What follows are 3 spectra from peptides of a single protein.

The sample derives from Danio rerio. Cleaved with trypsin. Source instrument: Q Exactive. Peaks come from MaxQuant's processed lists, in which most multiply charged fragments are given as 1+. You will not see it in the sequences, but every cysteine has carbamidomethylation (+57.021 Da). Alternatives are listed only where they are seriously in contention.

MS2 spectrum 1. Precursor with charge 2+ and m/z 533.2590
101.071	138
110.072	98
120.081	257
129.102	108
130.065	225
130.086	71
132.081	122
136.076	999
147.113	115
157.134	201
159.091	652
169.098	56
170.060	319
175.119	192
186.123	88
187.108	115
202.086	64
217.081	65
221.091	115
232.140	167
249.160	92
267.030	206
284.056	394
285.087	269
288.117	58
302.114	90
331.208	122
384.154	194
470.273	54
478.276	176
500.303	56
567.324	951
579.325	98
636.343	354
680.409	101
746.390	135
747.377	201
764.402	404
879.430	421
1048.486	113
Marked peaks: 175.119 y(1)+, 232.140 y(2)+, 331.208 y(3)+, 478.276 y(4)+, 579.325 y(5)+, 636.343 y(6)+, 764.402 y(7)+, 879.430 y(8)+, 302.114 b(2)+, 746.390 y(7)-H2O+, 747.377 y(7)-NH3+, 101.071 immonium Q, 120.081 immonium F, 159.091 immonium W
Proposed peptide: WDQGTFVGR
Posterior probability: 99%

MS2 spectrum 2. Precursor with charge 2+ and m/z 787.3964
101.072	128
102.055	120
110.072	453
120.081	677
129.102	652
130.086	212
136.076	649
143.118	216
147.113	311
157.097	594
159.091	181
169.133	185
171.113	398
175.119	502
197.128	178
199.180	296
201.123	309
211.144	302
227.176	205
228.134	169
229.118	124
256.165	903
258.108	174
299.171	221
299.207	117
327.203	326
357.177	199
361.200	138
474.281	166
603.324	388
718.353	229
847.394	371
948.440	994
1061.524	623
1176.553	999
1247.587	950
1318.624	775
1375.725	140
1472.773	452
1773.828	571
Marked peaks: 175.119 y(1)+, 361.200 y(2)+, 474.281 y(3)+, 603.324 y(4)+, 718.353 y(5)+, 847.394 y(6)+, 948.440 y(7)+, 1061.524 y(8)+, 1176.553 y(9)+, 1247.587 y(10)+, 1318.624 y(11)+, 157.097 b(2)+, 256.165 b(3)+, 327.203 b(4)+, 129.102 a(2)+, 299.207 a(4)+, 143.118 int. VA-CO, 171.113 int. VA, 201.123 int. DL-CO, 229.118 int. DL, 258.108 int. AAD, 357.177 int. VAAD, 102.055 immonium E, 159.091 immonium W
Proposed peptide: GVVAADLTEDELWR
Posterior probability: 99%

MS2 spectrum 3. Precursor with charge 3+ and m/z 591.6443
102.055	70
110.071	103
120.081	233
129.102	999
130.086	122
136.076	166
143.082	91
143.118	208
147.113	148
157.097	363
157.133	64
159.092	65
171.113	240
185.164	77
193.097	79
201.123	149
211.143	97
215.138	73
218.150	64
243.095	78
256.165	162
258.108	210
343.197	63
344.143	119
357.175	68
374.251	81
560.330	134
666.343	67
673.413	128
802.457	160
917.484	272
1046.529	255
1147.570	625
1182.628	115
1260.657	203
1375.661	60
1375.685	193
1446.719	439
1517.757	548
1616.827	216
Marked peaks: 147.113 y(1)+, 218.150 y(2)+, 374.251 y(3)+, 560.330 y(4)+, 673.413 y(5)+, 802.457 y(6)+, 917.484 y(7)+, 1046.529 y(8)+, 1147.570 y(9)+, 1260.657 y(10)+, 1375.685 y(11)+, 1446.719 y(12)+, 1517.757 y(13)+, 1616.827 y(14)+, 157.097 b(2)+, 256.165 b(3)+, 130.086 y(1)-NH3+, 201.123 y(2)-NH3+, 129.102 a(2)+, 143.082 int. AA, 143.118 int. VA-CO, 171.113 int. VA, 215.138 int. LT, 258.108 int. AAD, 357.175 int. VAAD, 102.055 immonium E, 159.092 immonium W
Proposed peptide: GVVAADLTEDELWRAK
Posterior probability: 99%

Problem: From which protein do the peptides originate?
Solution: Sidoreflexin (sfxn1, Q6DC00).

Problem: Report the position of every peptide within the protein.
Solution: WDQGTFVGR (16-24), GVVAADLTEDELWR (57-70), GVVAADLTEDELWRAK (57-72).

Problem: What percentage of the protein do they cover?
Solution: 25 of 322 residues covered (8%).